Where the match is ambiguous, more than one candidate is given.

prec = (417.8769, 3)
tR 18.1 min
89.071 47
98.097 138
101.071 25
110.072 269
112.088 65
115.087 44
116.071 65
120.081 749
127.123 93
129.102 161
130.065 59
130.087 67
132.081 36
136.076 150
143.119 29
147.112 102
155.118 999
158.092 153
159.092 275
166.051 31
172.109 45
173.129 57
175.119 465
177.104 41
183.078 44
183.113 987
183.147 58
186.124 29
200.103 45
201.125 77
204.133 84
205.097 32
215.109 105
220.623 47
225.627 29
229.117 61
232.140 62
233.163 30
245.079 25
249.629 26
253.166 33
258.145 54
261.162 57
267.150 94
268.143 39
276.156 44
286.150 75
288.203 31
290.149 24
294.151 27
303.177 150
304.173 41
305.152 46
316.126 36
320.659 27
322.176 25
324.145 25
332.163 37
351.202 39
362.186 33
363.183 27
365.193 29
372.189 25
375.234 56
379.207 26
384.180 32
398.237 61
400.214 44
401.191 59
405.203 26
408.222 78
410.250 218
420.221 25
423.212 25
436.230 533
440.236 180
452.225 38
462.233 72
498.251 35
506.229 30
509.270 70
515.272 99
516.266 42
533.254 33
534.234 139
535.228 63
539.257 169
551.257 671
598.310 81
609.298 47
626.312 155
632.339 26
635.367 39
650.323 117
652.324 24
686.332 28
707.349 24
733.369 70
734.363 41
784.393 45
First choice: IRD(-h2o)MQWHQR
Confidence in the match: fairly confident, 85%
Other candidates: something else (doubtful, 15%)
PTMs: dehydration on D3; Molecular formula: C54H82N20O13S; Calculated mass: 1250.6091 Da; Intensity explained: 22%; Backbone bonds with an ion: 5 of 8; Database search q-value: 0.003; Protein match: Beta-crystallin B2 (Crybb2, P62696); Protein positions: 190-198; Species: Mus musculus; Precursor neutral mass: 1250.609 Da
Peak labels: 175.119 (y1), 303.177 (y2), 440.236 (y3), 220.623 (y3++), 498.251 (b4), 249.629 (b4++), 626.312 (b5), 539.257 (b8++), 158.092 (y1-NH3), 286.150 (y2-NH3), 423.212 (y3-NH3), 609.298 (y4-NH3), 305.152 (y4-NH3++), 253.166 (b2-NH3), 598.310 (a5), 101.071 (imm Q), 110.072 (imm H), 112.088 (imm R-NH3), 159.092 (imm W)

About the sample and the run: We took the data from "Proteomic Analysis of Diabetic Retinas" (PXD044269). Organism: Mus musculus. Conditions of this sample: strain: C57BL/6J; material: retina; extract: global proteome (no glycan enrichment). Protein digestion was performed with trypsin. Note that the data were acquired on LTQ Orbitrap Velos with HCD fragmentation.